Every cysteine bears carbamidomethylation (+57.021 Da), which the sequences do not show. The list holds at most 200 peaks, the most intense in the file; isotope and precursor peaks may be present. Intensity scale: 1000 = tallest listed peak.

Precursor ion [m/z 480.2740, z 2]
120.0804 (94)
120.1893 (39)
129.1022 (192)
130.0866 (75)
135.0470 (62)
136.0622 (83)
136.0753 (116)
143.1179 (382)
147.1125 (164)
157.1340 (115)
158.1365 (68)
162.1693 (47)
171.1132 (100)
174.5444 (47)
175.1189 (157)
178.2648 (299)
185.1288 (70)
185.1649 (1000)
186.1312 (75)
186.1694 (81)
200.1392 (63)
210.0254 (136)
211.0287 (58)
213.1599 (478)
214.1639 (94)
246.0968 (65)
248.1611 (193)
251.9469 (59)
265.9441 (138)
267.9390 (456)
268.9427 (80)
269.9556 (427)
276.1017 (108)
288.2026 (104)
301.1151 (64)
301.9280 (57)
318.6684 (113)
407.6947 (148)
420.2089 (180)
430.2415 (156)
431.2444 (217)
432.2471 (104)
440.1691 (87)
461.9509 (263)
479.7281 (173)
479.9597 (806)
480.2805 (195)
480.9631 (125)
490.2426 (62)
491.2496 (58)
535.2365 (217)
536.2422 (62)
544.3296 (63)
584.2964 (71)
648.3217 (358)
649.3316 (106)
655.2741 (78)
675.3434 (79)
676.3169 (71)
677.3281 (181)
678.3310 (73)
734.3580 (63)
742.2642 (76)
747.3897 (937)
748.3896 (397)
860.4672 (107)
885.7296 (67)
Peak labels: 147.1125: y1 +K, 248.1611: y2 +T, 420.2089: y4 +GD, 535.2365: y5 +D, 648.3217: y6 +L, 747.3897: y7 +V, 860.4672: y8 +I, 213.1599: b2 +VI, 129.1022: y1-18, 130.0866: y1-17, 185.1649: a2, 186.1694: a2 isotope, 214.1639: b2 isotope, 536.2422: y5 isotope, 748.3896: y7 isotope
Proposed sequence: VIVLDGDTK (secure, 99%)
Formula: C42H74N10O15 | Theoretical neutral mass: 958.5335 Da | Precursor mass error: -0.1 ppm | Explained intensity: 39% | Bonds covered: 7 of 8 | From protein: Transketolase-like protein 2 (Tktl2, Q9D4D4) | Location: 340-348 | Protein's organism: Mus musculus | Residues the ladder does not order: G6-D7

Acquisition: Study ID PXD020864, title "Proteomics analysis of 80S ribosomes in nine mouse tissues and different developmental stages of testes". Taxonomy: Mus musculus. The sample: material: testis; time: adult; extract: 80S ribosome (monosome) proteins. Digestion of the proteins employed trypsin. The spectra come from Orbitrap Fusion Lumos, and fragmentation was by HCD.